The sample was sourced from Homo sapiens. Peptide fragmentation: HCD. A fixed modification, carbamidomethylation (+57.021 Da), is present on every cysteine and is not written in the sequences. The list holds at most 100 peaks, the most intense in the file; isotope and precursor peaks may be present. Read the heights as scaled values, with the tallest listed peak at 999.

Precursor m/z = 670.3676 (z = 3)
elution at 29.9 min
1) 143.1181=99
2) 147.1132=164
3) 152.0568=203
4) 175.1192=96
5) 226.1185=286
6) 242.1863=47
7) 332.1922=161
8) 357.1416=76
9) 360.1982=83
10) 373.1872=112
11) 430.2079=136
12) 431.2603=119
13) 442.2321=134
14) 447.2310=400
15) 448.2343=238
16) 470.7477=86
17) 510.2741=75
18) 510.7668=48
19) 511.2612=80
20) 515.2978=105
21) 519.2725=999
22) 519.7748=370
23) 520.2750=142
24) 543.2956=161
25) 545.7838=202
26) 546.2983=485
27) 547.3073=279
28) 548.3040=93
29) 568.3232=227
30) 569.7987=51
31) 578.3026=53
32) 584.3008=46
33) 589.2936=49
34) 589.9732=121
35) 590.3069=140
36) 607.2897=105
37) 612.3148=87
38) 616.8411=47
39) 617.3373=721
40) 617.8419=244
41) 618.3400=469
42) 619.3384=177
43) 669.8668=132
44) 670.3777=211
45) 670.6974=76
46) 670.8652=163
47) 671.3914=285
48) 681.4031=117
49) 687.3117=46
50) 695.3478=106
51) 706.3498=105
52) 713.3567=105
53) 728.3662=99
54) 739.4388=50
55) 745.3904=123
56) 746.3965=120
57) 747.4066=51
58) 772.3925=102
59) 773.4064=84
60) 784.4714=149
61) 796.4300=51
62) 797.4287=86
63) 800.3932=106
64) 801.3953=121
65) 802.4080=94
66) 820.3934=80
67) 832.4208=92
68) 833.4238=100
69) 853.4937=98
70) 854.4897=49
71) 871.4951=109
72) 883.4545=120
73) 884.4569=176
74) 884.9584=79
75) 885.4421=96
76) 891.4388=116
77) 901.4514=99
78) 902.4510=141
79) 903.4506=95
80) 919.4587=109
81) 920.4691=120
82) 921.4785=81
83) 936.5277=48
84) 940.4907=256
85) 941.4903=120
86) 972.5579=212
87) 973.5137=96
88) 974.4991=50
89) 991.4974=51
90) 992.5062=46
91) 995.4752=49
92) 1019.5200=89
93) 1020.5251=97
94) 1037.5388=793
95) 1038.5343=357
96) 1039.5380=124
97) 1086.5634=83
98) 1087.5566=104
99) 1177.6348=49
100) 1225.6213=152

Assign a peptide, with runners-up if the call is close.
{"KLPQFGISTPGSDLHVNAK": "99%"}

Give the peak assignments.
147.1132 [y(1)]; 332.1922 [y(3)]; 431.2603 [y(4)]; 568.3232 [y(5)]; 681.4031 [y(6)]; 796.4300 [y(7)]; 883.4545 [y(8)]; 442.2321 [y(8)(2+)]; 940.4907 [y(9)]; 470.7477 [y(9)(2+)]; 1037.5388 [y(10)]; 519.2725 [y(10)(2+)]; 569.7987 [y(11)(2+)]; 1225.6213 [y(12)]; 884.4569 [y(17)(2+)]; 589.9732 [y(17)(3+)]; 242.1863 [b(2)]; 784.4714 [b(7)]; 871.4951 [b(8)]; 972.5579 [b(9)]; 1019.5200 [y(10)-H2O]; 1020.5251 [y(10)-NH3]; 510.2741 [y(10)-H2O(2+)]; 510.7668 [y(10)-NH3(2+)]; 853.4937 [b(8)-H2O]; 226.1185 [internal-PQ]; 357.1416 [internal-PGSD]; 373.1872 [internal-PQF]; 430.2079 [internal-PQFG]; 543.2956 [internal-PQFGI]; 519.7748 [y(10)(2+)+i]; 520.2750 [y(10)(2+)+2i]; 590.3069 [y(17)(3+)+i]; 854.4897 [b(8)-H2O+i]; 884.9584 [y(17)(2+)+i]; 941.4903 [y(9)+i]; 1038.5343 [y(10)+i]; 1039.5380 [y(10)+2i]